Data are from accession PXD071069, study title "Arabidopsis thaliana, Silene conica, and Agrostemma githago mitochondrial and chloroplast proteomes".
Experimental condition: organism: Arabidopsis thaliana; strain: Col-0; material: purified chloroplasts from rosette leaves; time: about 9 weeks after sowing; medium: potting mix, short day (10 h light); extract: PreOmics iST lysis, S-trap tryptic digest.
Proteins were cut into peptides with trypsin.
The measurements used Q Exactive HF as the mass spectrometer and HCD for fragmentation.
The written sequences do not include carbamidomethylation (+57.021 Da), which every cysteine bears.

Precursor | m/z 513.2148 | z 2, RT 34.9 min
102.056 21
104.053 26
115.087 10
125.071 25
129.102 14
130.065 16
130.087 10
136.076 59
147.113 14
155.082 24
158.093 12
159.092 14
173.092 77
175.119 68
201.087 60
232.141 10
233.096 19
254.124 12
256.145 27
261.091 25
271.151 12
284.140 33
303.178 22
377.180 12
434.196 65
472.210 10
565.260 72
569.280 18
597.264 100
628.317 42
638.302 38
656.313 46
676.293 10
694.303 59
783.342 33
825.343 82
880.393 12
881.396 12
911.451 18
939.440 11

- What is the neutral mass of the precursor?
  Subtract 1.00728 from the m/z and multiply the result by 2: 1024.415 Da.

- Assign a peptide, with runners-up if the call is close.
  AEMEMMAGR 0.99

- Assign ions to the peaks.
  102.056 immonium E, 104.053 immonium M, 158.093 y1-NH3, 173.092 a2, 175.119 y1, 201.087 b2, 232.141 y2, 303.178 y3, 565.260 y5, 676.293 y6-H2O, 694.303 y6, 825.343 y7